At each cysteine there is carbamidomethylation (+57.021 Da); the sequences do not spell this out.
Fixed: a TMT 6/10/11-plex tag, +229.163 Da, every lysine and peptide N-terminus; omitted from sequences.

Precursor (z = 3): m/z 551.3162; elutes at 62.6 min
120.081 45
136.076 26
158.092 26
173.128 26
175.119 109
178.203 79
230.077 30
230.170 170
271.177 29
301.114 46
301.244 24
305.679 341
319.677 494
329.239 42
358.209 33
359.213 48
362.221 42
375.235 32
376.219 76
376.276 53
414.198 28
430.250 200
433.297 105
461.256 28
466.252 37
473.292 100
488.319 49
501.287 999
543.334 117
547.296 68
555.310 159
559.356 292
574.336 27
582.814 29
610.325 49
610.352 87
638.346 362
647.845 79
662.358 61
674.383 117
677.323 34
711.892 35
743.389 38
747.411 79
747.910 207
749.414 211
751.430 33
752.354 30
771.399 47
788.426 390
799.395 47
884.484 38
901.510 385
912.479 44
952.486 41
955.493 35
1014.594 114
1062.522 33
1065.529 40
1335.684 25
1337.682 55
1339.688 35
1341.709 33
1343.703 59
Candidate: EAAHLLNDALSIR (99%)
Molecular formula: C69[13C]4H123N20[15N]O22; Monoisotopic mass: 1650.9256 Da; Error: +0.7 ppm; Explained intensity: 65%; Backbone bonds with an ion: 11 of 12; Species: Mus musculus; Measured neutral mass: 1650.927 Da; Residues the ladder does not order: S11-I12
Identified fragments: 158.092 (y1-NH3+) | 175.119 (y1+) | 230.077 (ND internal) | 230.170 (intact tag) | 271.177 (y2-NH3+) | 301.114 (NDA internal) | 319.677 (b4++) | 358.209 (y3-NH3+) | 359.213 (b1+) | 375.235 (y3+) | 376.219 (b5++) | 414.198 (LNDA internal) | 430.250 (b2+) | 473.292 (a3+) | 488.319 (y4+) | 501.287 (b3+) | 547.296 (b8++) | 559.356 (y5+) | 582.814 (b9++) | 610.352 (a4+) | 638.346 (b4+) | 674.383 (y6+) | 751.430 (b5+) | 771.399 (y7-NH3+) | 788.426 (y7+) | 884.484 (y8-NH3+) | 901.510 (y8+) | 1014.594 (y9+)

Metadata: This one is from Mus musculus. Recorded for this sample: run type: fraction series; material: liver; genotype: Hlcs floxed; time: 24 h fasted; tmt mix: eGFP-injected control and iCre-injected Hlcs liver knockout; fraction: 5. Protein cleavage by trypsin. Fragmentation was carried out by HCD, with Orbitrap Fusion Lumos as the instrument.